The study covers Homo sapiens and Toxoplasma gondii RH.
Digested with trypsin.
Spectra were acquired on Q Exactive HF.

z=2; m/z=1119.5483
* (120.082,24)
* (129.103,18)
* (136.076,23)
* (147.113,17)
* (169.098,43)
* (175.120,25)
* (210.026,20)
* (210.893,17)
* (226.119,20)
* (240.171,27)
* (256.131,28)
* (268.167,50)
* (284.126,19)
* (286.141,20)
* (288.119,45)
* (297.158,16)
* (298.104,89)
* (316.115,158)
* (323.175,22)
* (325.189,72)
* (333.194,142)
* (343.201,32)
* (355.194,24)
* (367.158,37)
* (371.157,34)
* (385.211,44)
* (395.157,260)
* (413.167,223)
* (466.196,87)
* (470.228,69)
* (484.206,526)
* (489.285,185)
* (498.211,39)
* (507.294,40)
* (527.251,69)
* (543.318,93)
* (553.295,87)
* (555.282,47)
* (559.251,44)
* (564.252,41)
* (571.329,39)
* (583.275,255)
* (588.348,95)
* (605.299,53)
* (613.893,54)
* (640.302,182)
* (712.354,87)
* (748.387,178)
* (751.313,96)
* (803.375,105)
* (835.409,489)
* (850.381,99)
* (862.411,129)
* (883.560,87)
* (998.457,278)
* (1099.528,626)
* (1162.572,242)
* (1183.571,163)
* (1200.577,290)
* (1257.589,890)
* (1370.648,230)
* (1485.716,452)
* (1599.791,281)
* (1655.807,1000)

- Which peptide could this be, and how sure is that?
  (ac)-ADSPAVGIDLGTTYSC(cam)VGVWK (prob. 0.99)

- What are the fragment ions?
  1655.807 [y15]; 1257.589 [y11]; 1099.528 [y9]; 484.206 [b5]; 835.409 [y7]; 1485.716 [y13]; 1200.577 [y10]; 395.157 [b4-H2O]; 583.275 [b6]; 413.167 [b4]; 489.285 [y4]; 640.302 [b7]; 748.387 [y6]; 316.115 [b3]; 333.194 [y2]; 850.381 [b9-H2O]; 588.348 [y5]; 298.104 [b3-H2O]; 466.196 [b5-H2O]; 325.189 [PAVG internal]; 268.167 [PAV internal]; 555.282 [a6]; 288.119 [a3]; 385.211 [VGID internal]; 169.098 [PA internal]; 571.329 [y5-NH3]; 371.157 [DSPA internal]; 256.131 [SPA internal]; 136.076 [immonium Y]; 286.141 [GID internal]; 129.103 [y1-H2O]; 147.113 [y1]

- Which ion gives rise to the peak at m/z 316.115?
  Ion b3 is the peak at m/z 316.115: the first 3 residues (ADS), charge 1+.